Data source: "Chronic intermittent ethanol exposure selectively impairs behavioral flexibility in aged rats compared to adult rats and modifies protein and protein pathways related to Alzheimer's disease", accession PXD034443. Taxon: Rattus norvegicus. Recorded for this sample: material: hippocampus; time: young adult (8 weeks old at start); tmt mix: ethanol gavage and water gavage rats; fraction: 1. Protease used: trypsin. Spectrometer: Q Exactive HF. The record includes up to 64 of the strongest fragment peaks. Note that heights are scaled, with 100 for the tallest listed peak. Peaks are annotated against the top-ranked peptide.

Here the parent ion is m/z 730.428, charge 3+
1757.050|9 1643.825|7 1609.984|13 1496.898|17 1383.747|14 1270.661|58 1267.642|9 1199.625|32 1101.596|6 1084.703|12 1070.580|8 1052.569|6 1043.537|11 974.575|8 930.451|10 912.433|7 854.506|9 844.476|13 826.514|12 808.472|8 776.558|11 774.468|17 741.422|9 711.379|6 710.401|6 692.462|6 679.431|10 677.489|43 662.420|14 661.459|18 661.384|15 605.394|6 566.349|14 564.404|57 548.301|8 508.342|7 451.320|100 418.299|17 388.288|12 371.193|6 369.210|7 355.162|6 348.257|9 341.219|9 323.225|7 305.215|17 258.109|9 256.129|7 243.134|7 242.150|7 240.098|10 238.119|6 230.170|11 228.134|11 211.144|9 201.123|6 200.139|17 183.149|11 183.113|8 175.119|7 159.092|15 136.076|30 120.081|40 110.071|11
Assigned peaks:
y1 +K(tmtpro) 451.32
y2 +L 564.40
y3 +L 677.49
y4 +V 776.56
b2 +NL 228.13
b9 930.45
b10 +L 1043.54
b12-H2O 1267.64
a2 200.14
QVL internal 341.22
IEQ internal 371.19
whole tag 305.22
Rank 1: NLQTSTEVGLIEQVLLK(tmtpro) [probable, 90%]
PTMs: a TMTpro tag on K17
Calculated mass: 2188.2639 Da
Share of listed intensity explained: 32%
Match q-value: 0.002
Source protein: Neurobeachin (Nbea, A0A8I6AP41)
Residues: 142-158